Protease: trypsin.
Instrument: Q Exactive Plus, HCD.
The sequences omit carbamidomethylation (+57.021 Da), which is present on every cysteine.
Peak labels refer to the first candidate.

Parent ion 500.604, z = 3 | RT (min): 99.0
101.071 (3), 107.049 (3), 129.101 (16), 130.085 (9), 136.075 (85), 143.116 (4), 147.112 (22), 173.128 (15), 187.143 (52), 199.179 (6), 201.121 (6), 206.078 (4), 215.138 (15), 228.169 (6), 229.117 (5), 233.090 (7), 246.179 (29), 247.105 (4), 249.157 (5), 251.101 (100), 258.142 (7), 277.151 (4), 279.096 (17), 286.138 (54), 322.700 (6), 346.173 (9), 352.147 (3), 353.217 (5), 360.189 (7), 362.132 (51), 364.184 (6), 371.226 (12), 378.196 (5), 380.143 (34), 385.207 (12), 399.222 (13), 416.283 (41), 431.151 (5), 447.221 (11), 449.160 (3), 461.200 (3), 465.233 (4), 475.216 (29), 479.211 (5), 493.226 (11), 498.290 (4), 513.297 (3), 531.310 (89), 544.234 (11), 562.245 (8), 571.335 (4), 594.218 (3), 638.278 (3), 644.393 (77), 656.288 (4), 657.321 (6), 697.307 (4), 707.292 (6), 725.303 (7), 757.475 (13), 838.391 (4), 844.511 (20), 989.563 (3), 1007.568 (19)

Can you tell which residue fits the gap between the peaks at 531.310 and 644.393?
Taking the difference yields 113.083, in agreement with leucine or isoleucine (L/I), residue mass 113.084.

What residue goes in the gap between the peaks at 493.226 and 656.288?
Subtraction gives 163.062, which matches the residue mass of tyrosine (Y) (163.063).

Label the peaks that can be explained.
147.112 y1 +K, 246.179 y2 +V, 416.283 y4 +GL, 531.310 y5 +D, 644.393 y6 +I, 322.700 y6²⁺, 757.475 y7 +L, 844.511 y8 +S, 1007.568 y9 +Y, 279.096 b2 +DY, 380.143 b3 +T, 493.226 b4 +I, 656.288 b5 +Y, 129.101 y1-H2O, 130.085 y1-NH3, 228.169 y2-H2O, 513.297 y5-H2O, 989.563 y9-H2O, 362.132 b3-H2O, 475.216 b4-H2O, 638.278 b5-H2O, 725.303 b6-H2O, 838.391 b7-H2O, 251.101 a2, 352.147 a3, 465.233 a4, 173.128 internal SL-CO, 187.143 internal TI-CO, 201.121 internal SL, 215.138 internal TI, 229.117 internal ID, 249.157 internal IY-CO, 277.151 internal IY, 286.138 internal IDG, 346.173 internal IYS-H2O, 364.184 internal IYS, 385.207 internal DGLV, 399.222 internal LIDG, 136.075 immonium Y

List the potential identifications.
1. DYTIYSLIDGLVK, near certain

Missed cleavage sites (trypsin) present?
None.